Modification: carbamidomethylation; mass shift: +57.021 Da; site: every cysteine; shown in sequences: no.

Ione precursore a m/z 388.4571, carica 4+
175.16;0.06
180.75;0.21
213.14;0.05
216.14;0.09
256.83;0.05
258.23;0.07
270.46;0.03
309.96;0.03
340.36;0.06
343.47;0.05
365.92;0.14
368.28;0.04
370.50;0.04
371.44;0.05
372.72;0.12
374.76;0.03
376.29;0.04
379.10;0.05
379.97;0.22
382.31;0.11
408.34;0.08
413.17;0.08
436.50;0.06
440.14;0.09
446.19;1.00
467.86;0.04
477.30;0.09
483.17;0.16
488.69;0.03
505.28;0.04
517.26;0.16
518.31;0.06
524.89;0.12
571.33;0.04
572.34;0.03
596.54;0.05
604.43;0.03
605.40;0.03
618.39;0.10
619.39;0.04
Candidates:
1) SQVDHIIWPDGKR | 99%
Formula: C69H107N21O20 | Precursor mass error: -0.5 ppm | Bonds covered: 4 of 12 | Measured neutral mass: 1549.799 Da | Order taken from the database: S1-Q2, V3-I7, W8-D10, G11-K12
Annotated peaks: 446.19 y11^3, 379.97 y6^2, 180.75 y3^2, 216.14 b2, 413.17 b4-NH3 or y10^3, 175.16 y1

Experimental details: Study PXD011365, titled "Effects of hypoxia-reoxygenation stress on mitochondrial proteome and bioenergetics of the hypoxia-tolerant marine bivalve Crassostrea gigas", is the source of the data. Taxonomy: Magallana gigas. Sample conditions: material: gill mitochondria; extract: phosphoprotein-enriched mitochondrial proteins. The enzyme used for digestion was trypsin. Fragments were measured at unit resolution, so match them within 0.5 m/z.